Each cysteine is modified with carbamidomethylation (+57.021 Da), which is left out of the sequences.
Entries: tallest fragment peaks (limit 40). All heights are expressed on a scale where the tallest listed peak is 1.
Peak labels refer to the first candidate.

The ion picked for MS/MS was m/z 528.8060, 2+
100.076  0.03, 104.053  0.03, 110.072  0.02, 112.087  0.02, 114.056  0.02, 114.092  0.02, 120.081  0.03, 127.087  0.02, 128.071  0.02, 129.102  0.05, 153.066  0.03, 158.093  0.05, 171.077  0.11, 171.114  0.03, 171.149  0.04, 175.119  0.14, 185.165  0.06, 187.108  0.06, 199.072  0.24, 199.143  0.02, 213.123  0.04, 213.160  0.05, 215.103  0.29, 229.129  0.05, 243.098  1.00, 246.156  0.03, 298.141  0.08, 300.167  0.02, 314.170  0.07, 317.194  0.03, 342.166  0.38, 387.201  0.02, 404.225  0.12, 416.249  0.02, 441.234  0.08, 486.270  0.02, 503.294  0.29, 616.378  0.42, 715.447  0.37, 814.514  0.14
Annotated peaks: 100.076 = a1, 112.087 = R-NH3 immonium, 128.071 = b1, 158.093 = y1-NH3, 171.149 = int(VV-CO), 175.119 = y1, 185.165 = int(VI-CO), 187.108 = int(VS), 199.143 = int(VV), 213.160 = int(VI), 215.103 = a2, 229.129 = y2-NH3, 243.098 = b2, 246.156 = y2, 300.167 = y3-NH3, 314.170 = a3, 317.194 = y3, 342.166 = b3, 387.201 = y4-NH3, 404.225 = y4, 441.234 = b4, 486.270 = y5-NH3, 503.294 = y5, 616.378 = y6, 715.447 = y7, 814.514 = y8
Candidate peptides:
1. (+26)-TDVVIVSAAR, highly likely
Mass error: -0.1 ppm
Share of listed intensity explained: 84%
Bond coverage: 9 of 9
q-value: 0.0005
From protein: Acetyl-CoA acetyltransferase (phaA, P14611)
Location: 2-11
Observed mass: 1055.597 Da

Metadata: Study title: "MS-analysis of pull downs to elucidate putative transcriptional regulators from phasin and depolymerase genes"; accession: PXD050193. Origin (species): Cupriavidus necator H16. The digestion used trypsin. The mass spectrometer used for acquisition was Q Exactive HF. Note that fragments of known charge are reported as if singly charged.